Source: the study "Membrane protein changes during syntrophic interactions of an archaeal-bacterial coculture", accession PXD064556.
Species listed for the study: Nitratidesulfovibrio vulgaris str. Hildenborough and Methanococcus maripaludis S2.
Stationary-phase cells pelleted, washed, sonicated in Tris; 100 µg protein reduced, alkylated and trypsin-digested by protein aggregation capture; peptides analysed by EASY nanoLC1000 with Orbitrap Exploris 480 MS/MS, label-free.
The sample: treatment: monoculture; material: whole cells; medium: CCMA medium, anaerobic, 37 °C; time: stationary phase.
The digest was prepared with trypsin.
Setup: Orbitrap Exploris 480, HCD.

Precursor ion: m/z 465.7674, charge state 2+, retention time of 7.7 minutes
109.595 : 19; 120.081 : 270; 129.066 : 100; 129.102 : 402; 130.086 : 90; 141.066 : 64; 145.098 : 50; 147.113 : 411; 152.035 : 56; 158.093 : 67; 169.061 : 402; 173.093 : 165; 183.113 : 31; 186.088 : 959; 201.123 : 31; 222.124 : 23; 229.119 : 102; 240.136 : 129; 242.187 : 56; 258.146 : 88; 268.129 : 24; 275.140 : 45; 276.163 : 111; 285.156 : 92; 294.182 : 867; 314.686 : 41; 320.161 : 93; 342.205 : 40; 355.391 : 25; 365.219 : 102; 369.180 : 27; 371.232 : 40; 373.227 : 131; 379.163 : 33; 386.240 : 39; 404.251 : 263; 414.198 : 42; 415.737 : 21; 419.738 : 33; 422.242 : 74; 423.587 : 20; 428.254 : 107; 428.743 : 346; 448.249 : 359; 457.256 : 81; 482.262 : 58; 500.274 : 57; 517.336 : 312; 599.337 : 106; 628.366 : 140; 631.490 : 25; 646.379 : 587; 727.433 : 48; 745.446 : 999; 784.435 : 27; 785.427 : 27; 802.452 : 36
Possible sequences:
1) GQVEIKEK (0.99)
Theoretical neutral mass: 929.5182 Da; Explained intensity: 67%; Source protein: H(2)/formate:CoB-CoM heterodisulfide,ferredoxin reductase subunit B2 (hdrB2, Q6LYD8); Residues: 241-248; Taxon: Methanococcus maripaludis
Fragment assignments: 147.113 y1 | 404.251 y3 | 517.336 y4 | 646.379 y5 | 745.446 y6 | 373.227 y6^2 | 186.088 b2 | 285.156 b3 | 414.198 b4 | 129.102 y1-18 | 130.086 y1-17 | 258.146 y2-18 | 386.240 y3-18 | 628.366 y5-18 | 314.686 y5-18^2 | 727.433 y6-18 | 428.254 y7-18^2 | 428.743 y7-17^2 | 169.061 b2-17 | 268.129 b3-17 | 158.093 a2 | 457.256 precursor-17^2 | 201.123 internal VE-28 | 229.119 internal VE | 242.187 internal IK | 342.205 internal VEI | 371.232 internal EIK | 500.274 internal EIKE